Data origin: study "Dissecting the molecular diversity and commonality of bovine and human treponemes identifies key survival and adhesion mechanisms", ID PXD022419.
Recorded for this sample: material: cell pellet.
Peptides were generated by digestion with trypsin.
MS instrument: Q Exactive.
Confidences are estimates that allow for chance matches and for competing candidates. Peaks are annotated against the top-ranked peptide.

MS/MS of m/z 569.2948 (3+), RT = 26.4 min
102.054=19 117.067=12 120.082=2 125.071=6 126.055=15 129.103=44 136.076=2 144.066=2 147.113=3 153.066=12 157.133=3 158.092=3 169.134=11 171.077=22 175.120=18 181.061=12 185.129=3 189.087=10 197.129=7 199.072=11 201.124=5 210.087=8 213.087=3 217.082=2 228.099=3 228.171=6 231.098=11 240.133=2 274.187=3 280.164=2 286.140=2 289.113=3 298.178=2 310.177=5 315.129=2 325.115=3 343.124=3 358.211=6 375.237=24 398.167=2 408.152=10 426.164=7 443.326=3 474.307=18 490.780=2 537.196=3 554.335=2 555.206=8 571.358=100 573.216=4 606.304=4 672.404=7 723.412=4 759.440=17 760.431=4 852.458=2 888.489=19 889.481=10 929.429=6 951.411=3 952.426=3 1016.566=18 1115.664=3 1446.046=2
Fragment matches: y1 +R (175.12) | y2 +V (274.19) | y3 +T (375.24) | y4 +V (474.31) | y5 +P (571.36) | y6 +T (672.40) | y7 +S (759.44) | y8 +E (888.49) | y9 +K (1016.57) | y10 +V (1115.66) | b2 +ES (217.08) | y1-NH3 (158.09) | y3-NH3 (358.21) | y5-NH3 (554.34) | b2-H2O (199.07) | b4-H2O (343.12) | b6-H2O (573.22) | b9-H2O (929.43) | a1 (102.05) | a2 (189.09) | int(PV-CO) (169.13) | int(PV) (197.13) | int(VT) (201.12) | int(TE-H2O) (213.09) | int(VK) (228.17) | int(TE) (231.10) | int(STP) (286.14) | int(TPV) (298.18)
Best match: ESGSTEVKESTPVTVR, probability 0.99
PTMs: none | Elemental formula: C70H120N20O29 | Monoisotopic mass: 1704.8530 Da | Precursor error: +5.6 ppm | Matched intensity: 59% | Measured neutral mass: 1704.863 Da